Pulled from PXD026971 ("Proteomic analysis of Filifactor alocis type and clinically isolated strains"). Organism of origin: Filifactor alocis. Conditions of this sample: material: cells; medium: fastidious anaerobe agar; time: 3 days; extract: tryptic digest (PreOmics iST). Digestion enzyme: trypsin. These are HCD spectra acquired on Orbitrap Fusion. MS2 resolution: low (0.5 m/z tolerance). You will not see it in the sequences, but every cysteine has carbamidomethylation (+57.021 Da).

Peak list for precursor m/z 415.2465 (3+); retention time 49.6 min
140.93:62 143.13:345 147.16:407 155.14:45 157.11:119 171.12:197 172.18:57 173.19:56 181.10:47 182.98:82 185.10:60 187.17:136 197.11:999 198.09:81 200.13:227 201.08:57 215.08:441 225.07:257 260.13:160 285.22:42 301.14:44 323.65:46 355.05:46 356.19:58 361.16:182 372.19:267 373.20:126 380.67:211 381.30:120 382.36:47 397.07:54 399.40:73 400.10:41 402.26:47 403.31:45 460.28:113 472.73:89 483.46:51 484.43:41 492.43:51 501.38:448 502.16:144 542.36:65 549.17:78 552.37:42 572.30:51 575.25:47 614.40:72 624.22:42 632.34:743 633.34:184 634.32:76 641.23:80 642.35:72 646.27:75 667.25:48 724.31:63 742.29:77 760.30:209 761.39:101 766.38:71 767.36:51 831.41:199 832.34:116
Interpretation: ELGLAKGDVTLK
Probability: 99%
Calculated mass: 1242.7184 Da; Share of listed intensity explained: 46%; Cleavages seen: 10 of 11; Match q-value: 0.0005; Species: Filifactor alocis
Peak identities: 147.16 is y1; 181.10 is y3 2+; 215.08 is a2; 225.07 is b2-H2O; 260.13 is y2; 361.16 is y3; 380.67 is y7 2+; 460.28 is y4; 472.73 is y9 2+; 501.38 is y10 2+; 575.25 is y5; 632.34 is y6; 633.34 is y6 isotope; 760.30 is y7; 761.39 is y7 isotope; 766.38 is b8-H2O; 831.41 is y8; 832.34 is y8 isotope